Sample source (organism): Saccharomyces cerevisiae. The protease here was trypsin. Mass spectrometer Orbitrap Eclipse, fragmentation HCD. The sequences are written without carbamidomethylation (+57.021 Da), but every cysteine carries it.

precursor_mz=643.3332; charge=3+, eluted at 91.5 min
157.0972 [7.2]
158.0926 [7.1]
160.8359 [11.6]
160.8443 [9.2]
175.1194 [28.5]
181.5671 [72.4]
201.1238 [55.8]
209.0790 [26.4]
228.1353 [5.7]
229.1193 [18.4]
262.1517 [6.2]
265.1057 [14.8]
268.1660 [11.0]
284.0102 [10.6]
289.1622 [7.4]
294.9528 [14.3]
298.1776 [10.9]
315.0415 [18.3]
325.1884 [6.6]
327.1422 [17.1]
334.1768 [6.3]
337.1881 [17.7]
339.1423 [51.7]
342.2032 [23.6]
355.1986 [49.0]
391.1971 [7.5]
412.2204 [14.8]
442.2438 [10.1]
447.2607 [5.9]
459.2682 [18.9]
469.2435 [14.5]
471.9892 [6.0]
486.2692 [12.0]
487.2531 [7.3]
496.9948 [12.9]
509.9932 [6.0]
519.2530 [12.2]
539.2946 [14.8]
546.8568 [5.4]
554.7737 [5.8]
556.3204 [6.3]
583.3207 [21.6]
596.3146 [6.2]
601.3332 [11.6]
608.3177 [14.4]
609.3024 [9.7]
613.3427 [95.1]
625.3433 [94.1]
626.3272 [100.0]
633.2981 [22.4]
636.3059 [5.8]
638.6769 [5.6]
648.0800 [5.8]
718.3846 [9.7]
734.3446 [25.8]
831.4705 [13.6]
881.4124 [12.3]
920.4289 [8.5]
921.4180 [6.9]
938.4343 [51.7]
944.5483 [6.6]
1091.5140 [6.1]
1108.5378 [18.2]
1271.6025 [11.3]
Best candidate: DIITTLYK(+42.01)GFTNGAESR [very high]
Modified residues: acetylation on K8
Molecular formula: C85H134N22O29
Calculated mass: 1926.9687 Da
Precursor error: +4.7 ppm
Explained intensity: 27%
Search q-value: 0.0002
From protein: Nucleolar protein 9 (NOP9, P47077)
Location: 264-280
Organism: Saccharomyces cerevisiae
Measured neutral mass: 1926.978 Da
Order taken from the database: D1-I2, T4-L6, G13-A14
Ion assignments:
a(2): 201.1238
y(9): 938.4343
y(1): 175.1194
y(7): 734.3446
b(3): 342.2032
y(6): 633.2981
b(2): 229.1193
y(10): 1108.5378
y(8): 881.4124
y(5): 519.2530
y(11): 1271.6025
y(9)-H2O: 920.4289
y(3): 391.1971
y(1)-NH3: 158.0926
y(2): 262.1517
y(10)-NH3: 1091.5140
int. LYK(+42.01): 447.2607
y(10)++: 554.7737
y(11)++: 636.3059